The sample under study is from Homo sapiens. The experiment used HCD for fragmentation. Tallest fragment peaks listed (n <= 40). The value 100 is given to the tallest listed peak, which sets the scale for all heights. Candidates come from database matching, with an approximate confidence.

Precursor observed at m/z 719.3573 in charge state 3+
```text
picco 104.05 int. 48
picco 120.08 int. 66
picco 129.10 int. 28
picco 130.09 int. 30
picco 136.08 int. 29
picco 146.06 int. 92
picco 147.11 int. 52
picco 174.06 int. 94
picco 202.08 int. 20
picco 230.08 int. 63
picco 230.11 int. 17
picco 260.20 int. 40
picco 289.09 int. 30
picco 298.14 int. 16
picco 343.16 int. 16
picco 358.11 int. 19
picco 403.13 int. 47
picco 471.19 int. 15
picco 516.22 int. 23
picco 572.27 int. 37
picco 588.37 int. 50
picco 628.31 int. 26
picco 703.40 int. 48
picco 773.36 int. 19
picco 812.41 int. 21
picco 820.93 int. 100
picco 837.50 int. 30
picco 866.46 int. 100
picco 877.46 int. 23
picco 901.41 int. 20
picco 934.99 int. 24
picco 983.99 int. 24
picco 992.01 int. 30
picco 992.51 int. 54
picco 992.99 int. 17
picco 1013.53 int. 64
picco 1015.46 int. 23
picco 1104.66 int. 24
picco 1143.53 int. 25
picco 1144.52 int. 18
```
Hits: {"(ac)-MDNITRQNQFYDTQVIK": "99%"}
PTMs: acetylation on the N-terminus; Formula: C93H146N26O31S; Theoretical neutral mass: 2155.0368 Da; Precursor error: +6.1 ppm; Matched intensity: 88%; Cleavages seen: 13 of 16; Source protein: Heterogeneous nuclear ribonucleoprotein U-like protein 1 (HNRNPUL1, Q9BUJ2); Observed mass: 2155.050 Da
Ion assignments:
```text
picco 104.05 int. 48 "imm. M"
picco 120.08 int. 66 "imm. F"
picco 129.10 int. 28 "y1-H2O"
picco 130.09 int. 30 "y1-NH3"
picco 136.08 int. 29 "imm. Y"
picco 146.06 int. 92 "a1"
picco 147.11 int. 52 "y1"
picco 174.06 int. 94 "b1"
picco 202.08 int. 20 "int DN-CO"
picco 230.08 int. 63 "int DN"
picco 230.11 int. 17 "int TQ"
picco 260.20 int. 40 "y2"
picco 289.09 int. 30 "b2"
picco 298.14 int. 16 "none"
picco 343.16 int. 16 "int DNI"
picco 358.11 int. 19 "none"
picco 403.13 int. 47 "b3"
picco 471.19 int. 15 "none"
picco 516.22 int. 23 "b4"
picco 572.27 int. 37 "b9^2"
picco 588.37 int. 50 "y5"
picco 628.31 int. 26 "y10^2"
picco 703.40 int. 48 "y6"
picco 773.36 int. 19 "b6"
picco 812.41 int. 21 "y13-NH3^2"
picco 820.93 int. 100 "y13^2"
picco 837.50 int. 30 "none"
picco 866.46 int. 100 "y7"
picco 877.46 int. 23 "y14^2"
picco 901.41 int. 20 "b7"
picco 934.99 int. 24 "none"
picco 983.99 int. 24 "none"
picco 992.01 int. 30 "y16^2"
picco 992.51 int. 54 "y16^2 iso1"
picco 992.99 int. 17 "none"
picco 1013.53 int. 64 "y8"
picco 1015.46 int. 23 "b8"
picco 1104.66 int. 24 "none"
picco 1143.53 int. 25 "b9"
picco 1144.52 int. 18 "none"
```